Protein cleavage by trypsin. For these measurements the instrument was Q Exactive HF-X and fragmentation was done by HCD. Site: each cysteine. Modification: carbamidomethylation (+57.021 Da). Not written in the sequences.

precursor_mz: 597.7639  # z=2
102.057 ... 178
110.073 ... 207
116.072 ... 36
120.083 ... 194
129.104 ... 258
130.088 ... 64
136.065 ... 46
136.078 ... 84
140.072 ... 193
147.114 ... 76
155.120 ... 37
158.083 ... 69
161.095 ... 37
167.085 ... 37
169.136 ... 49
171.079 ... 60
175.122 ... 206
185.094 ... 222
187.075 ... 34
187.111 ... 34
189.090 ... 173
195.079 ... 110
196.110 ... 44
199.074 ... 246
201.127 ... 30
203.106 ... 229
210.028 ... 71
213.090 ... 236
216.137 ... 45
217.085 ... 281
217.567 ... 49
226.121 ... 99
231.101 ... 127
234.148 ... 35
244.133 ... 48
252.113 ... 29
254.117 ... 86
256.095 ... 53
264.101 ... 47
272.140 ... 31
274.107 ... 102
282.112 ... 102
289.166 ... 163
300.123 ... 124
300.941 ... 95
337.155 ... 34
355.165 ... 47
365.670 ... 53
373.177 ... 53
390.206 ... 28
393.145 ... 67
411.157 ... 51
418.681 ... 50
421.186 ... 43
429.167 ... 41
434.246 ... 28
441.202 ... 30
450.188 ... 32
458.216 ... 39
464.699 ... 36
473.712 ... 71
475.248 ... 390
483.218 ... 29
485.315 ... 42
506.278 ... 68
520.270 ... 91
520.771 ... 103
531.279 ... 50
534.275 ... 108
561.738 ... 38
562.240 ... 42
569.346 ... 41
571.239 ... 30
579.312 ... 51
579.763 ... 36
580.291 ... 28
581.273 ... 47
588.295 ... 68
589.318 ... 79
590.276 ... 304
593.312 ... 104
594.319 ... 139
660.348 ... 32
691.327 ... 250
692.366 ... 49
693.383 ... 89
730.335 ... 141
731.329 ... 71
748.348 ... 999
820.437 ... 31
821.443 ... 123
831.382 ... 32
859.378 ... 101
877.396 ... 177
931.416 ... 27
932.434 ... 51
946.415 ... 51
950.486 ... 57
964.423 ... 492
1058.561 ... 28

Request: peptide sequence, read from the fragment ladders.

The precursor appears at m/z 597.7639 with charge 2+; its neutral mass is 1193.513 Da.

y ladder as read from the C-terminus, with water plus a proton (19.018) as the base:
y1 175.122: +156.104 = R
y2 289.166: +114.044 = N
y3 475.248: +186.082 = W
y4 590.276: +115.028 = D
y5 691.327: +101.051 = T
y6 748.348: +57.021 = G
y7 877.396: +129.048 = E
y8 964.423: +87.027 = S
Between the last y ion and the whole peptide (MH+): 230.10 = possibly E + T, or M + V

Sequence with mass gaps: [230.10 Da]SEGTDWNR.

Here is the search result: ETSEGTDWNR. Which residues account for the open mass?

230.10 Da is ET, whose residues add up to 230.090.
Whole peptide: calculated 1193.495 Da, measured 1193.513.

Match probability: 0.99
Marked peaks: 102.057 a1, 161.095 TS-CO internal, 171.079 TS-H2O internal, 175.122 y1, 187.075 EG internal, 189.090 TS internal, 199.074 SE-H2O internal, 203.106 a2, 213.090 b2-H2O, 217.085 SE internal, 231.101 b2, 256.095 SEG-H2O internal, 272.140 y2-NH3, 274.107 SEG internal, 289.166 y2, 300.123 b3-H2O, 365.670 y6-H2O²⁺, 429.167 b4-H2O, 458.216 y3-NH3, 473.712 y8-H2O²⁺, 475.248 y3, 590.276 y4, 691.327 y5, 730.335 y6-H2O, 731.329 y6-NH3, 748.348 y6, 859.378 y7-H2O, 877.396 y7, 946.415 y8-H2O, 964.423 y8